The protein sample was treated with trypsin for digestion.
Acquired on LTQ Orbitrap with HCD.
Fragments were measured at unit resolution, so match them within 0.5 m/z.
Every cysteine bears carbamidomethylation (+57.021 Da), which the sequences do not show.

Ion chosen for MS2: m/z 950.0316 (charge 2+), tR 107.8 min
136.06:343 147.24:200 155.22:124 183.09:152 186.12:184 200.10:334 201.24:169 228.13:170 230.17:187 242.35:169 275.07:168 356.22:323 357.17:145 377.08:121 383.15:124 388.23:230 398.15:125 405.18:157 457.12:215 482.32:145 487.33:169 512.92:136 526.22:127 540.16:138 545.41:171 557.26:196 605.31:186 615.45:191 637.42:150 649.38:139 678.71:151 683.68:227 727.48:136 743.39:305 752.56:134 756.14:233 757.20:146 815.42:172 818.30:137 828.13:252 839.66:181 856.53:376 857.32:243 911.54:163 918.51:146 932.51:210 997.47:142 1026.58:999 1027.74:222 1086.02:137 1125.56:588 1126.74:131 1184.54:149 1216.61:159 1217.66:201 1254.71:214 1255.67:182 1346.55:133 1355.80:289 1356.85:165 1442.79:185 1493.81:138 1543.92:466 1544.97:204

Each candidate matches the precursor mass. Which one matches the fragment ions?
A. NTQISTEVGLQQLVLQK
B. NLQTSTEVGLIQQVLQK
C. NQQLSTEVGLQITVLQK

(B)
Matched ions (b and y): 12 for A, 17 for B and 4 for C.

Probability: 0.99
Fragment assignments: 147.24 y1 | 275.07 y2 | 388.23 y3 | 487.33 y4 | 615.45 y5 | 743.39 y6 | 856.53 y7 | 1026.58 y9 | 1125.56 y10 | 1254.71 y11 | 1355.80 y12 | 1442.79 y13 | 1543.92 y14 | 228.13 b2 | 356.22 b3 | 457.12 b4 | 526.22 b5-H2O | 1493.81 b14-H2O | 200.10 a2 | 1027.74 y9 M+1 | 1126.74 y10 M+1 | 1255.67 y11 M+1 | 1356.85 y12 M+1 | 1544.97 y14 M+1